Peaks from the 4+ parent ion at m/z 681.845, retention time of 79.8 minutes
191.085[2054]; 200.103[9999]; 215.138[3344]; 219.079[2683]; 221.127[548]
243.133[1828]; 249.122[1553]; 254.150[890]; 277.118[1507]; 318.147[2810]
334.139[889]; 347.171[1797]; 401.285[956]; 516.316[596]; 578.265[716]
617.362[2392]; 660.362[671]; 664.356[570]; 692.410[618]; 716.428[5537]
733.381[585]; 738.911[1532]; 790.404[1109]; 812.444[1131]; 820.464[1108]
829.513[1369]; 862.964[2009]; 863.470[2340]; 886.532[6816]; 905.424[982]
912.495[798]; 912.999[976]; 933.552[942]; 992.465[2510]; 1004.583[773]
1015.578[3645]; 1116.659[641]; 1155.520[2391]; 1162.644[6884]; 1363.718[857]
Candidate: LEGDAALNRLFQQIYSDGSDEVKR
Assignment confidence: fairly high
Could also be: n/a
Modifications: none; Matched intensity: 17%; Backbone bonds with an ion: 6 of 23; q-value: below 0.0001; Residues whose order the peaks leave open: L1-E2, G3-I14, S19-R24
Peak annotations:
  215.138 a2
  992.465 y9
  1155.520 y10
  243.133 b2
  790.404 y7
  905.424 y8
  578.265 y10++
  733.381 y6
Likely interfering peptide: M[Oxidation]AVTFIGNSTAIQELFKR [z=3] - b2 219.079, b3 318.147, y5 692.410, y6 820.464, y7 933.552, y8 1004.583, y12 1363.718

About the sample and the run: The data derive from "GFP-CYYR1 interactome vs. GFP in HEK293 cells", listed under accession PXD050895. The sample was obtained from Homo sapiens. Sample conditions: strain: HEK293; material: cell lysate; extract: GFP-Trap affinity pull-down. Peptides were produced with trypsin as the protease. Fragmentation by HCD; spectra measured on Q Exactive HF-X.